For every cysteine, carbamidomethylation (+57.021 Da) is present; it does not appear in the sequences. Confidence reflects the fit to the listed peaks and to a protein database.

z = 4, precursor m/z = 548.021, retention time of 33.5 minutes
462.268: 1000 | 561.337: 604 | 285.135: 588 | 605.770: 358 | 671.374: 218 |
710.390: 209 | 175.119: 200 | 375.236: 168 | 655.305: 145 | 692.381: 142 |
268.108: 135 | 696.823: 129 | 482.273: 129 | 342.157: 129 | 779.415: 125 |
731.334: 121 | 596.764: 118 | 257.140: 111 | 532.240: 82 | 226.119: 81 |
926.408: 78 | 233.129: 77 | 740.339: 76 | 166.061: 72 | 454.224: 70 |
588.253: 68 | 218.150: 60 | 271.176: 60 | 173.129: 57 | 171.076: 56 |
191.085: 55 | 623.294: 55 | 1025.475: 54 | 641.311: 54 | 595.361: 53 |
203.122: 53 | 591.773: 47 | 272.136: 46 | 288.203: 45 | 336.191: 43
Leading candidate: FHGPLMSHSSEVTSMVSSIR
Confidence in the match: 99%
Runners-up: none
Modifications: none
Elemental formula: C93H149N27O30S2
Theoretical neutral mass: 2188.0405 Da
Explained intensity: 68%
Bonds covered: 11 of 19
Order taken from the database: F1-H2, P4-E11
Fragment annotation:
y4	462.27
y5	561.34
b2	285.14
b11^2+	605.77
y1	175.12
y3	375.24
b12^2+	655.31
y6	692.38
b13-H2O^2+	696.82
b3	342.16
y7	779.42
b11-H2O^2+	596.76
a2	257.14
b10-H2O^2+	532.24
b14-H2O^2+	740.34
y2-NH3	271.18
y2	288.20

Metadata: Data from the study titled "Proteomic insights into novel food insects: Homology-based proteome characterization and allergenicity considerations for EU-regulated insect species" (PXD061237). Sample details: material: dried whole insect powder. Proteins were cut into peptides with trypsin. Acquired on Q Exactive HF.